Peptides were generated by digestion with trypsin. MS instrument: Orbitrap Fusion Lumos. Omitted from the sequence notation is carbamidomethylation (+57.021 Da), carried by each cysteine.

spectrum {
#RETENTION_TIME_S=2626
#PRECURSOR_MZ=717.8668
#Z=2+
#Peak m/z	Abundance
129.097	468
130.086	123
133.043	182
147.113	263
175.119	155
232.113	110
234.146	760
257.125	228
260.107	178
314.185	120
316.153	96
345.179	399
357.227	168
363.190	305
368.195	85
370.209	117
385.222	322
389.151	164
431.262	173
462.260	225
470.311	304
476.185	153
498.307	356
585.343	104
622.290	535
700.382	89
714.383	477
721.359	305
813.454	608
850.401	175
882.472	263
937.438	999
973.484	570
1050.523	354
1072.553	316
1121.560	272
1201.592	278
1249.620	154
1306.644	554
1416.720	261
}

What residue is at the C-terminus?
K = lysine.

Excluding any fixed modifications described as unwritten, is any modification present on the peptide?
Negative.

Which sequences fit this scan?
KGGAAISEVCVESK, probability 99%

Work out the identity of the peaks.
130.09 is y1-NH3, 133.04 is imm. C(cam), 147.11 is y1, 232.11 is internal VC-CO, 234.15 is y2, 257.13 is internal GGAA, 260.11 is internal VC, 314.19 is b4, 316.15 is internal SEV, 345.18 is y3-H2O, 357.23 is a5, 363.19 is y3, 368.20 is b5-NH3, 385.22 is b5, 389.15 is internal EVC, 462.26 is y4, 470.31 is a6, 476.19 is internal SEVC, 498.31 is b6, 585.34 is b7, 622.29 is y5, 714.38 is b8, 721.36 is y6, 813.45 is b9, 850.40 is y7, 937.44 is y8, 973.48 is b10, 1050.52 is y9, 1072.55 is b11, 1121.56 is y10, 1201.59 is b12, 1249.62 is y12, 1306.64 is y13

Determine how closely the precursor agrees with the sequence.
The deviation from the calculated m/z of 717.8665 is +0.4 ppm.

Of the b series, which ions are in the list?
b4, b5, b6, b7, b8, b9, b10, b11 and b12.